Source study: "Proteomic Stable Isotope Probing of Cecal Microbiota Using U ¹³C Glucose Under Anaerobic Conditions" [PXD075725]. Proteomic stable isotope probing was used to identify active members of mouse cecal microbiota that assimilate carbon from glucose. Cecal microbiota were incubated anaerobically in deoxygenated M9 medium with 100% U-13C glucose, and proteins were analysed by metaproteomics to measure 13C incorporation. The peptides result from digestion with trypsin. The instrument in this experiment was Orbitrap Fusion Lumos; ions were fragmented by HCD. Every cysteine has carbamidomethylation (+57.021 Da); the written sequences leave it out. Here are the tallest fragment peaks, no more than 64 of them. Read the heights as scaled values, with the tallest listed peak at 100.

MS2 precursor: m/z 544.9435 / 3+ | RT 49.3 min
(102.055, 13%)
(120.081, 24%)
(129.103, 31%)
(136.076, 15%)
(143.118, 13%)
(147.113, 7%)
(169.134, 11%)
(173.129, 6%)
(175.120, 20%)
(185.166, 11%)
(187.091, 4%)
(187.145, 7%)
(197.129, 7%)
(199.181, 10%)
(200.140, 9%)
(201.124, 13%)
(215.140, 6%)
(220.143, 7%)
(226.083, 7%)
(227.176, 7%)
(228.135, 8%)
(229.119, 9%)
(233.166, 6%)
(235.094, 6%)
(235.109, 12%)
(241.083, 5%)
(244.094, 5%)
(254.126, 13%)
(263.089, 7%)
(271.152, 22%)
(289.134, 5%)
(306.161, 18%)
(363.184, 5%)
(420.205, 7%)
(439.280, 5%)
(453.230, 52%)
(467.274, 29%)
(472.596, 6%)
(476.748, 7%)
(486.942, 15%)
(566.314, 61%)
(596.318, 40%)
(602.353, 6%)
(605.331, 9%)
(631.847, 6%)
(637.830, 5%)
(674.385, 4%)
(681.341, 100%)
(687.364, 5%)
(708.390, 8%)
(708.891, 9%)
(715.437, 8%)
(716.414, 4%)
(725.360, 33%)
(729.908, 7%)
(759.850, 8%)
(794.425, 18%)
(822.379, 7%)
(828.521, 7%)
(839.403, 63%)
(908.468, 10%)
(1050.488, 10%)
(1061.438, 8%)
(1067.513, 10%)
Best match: NRPVEENLDLFMR
Estimated confidence: 99%
Alternative assignments: none
Modified residues: none; Elemental formula: C70H113N21O22S; Matched intensity: 70%; Bonds covered: 10 of 12; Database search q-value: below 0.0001; Observed mass: 1631.809 Da
Explained peaks:
immonium E 102.055
immonium F 120.081
internal PV-CO 169.134
y1+ 175.120
internal PV 197.129
internal NL-CO 200.140
internal VE-CO 201.124
internal EN-H2O 226.083
internal NL 228.135
internal VE 229.119
internal EN 244.094
b2-NH3+ 254.126
b2+ 271.152
y2-NH3+ 289.134
y2+ 306.161
b6++ 363.184
b7++ 420.205
a4+ 439.280
y3+ 453.230
b4+ 467.274
b8++ 476.748
y4+ 566.314
b5+ 596.318
y5+ 681.341
b6+ 725.360
y6+ 794.425
b7-NH3+ 822.379
b7+ 839.403
y7+ 908.468
b9-NH3+ 1050.488
b9+ 1067.513